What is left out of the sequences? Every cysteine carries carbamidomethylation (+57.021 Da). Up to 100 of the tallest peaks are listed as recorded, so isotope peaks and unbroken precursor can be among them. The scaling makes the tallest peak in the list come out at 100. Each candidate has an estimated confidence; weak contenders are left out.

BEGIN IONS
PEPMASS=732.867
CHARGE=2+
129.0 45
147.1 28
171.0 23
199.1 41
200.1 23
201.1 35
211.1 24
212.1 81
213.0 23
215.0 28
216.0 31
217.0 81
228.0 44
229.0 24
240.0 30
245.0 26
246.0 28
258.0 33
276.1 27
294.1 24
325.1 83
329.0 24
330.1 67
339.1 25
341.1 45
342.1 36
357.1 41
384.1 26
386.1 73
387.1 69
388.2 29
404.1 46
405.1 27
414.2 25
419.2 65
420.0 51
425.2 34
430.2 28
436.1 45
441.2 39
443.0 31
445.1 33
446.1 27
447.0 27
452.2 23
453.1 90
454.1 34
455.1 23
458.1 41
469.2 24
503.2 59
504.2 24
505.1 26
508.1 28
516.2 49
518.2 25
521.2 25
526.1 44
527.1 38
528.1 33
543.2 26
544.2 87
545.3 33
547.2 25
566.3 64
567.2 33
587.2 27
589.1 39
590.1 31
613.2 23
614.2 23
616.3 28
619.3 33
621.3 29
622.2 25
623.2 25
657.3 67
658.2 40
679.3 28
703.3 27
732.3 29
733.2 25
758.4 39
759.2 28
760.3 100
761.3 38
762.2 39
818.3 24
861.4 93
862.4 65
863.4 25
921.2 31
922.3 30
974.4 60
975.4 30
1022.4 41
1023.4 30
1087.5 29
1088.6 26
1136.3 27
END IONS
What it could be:
- TDILTYTSEFFK 0.99
Mods: none
Chemical formula: C69H101N13O22
Share of listed intensity explained: 19%
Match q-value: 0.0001
Protein: Peptidase S15 (Tery_0437, Q119C8)
Location: 407-418
Organism: Trichodesmium erythraeum
Order not fixed by the main ion series: T1-D2, S8-E9
Fragment matches:
m/z 129.0: y1-H2O
m/z 147.1: y1
m/z 217.0: b2
m/z 276.1: y2-H2O
m/z 294.1: y2
m/z 330.1: b3
m/z 425.2: b4-H2O
m/z 441.2: y3
m/z 526.1: b5-H2O
m/z 544.2: b5
m/z 545.3: b5 13C
m/z 657.3: y5
m/z 758.4: y6
m/z 921.2: y7
m/z 1022.4: y8
m/z 1023.4: y8 13C

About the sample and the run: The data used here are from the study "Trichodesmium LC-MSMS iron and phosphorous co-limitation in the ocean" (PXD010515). Sample organism: Trichodesmium erythraeum IMS101. The sample: strain: IMS101. The proteins had been digested by trypsin. Instrument | Orbitrap Fusion. MS2 resolution: low (0.5 m/z tolerance).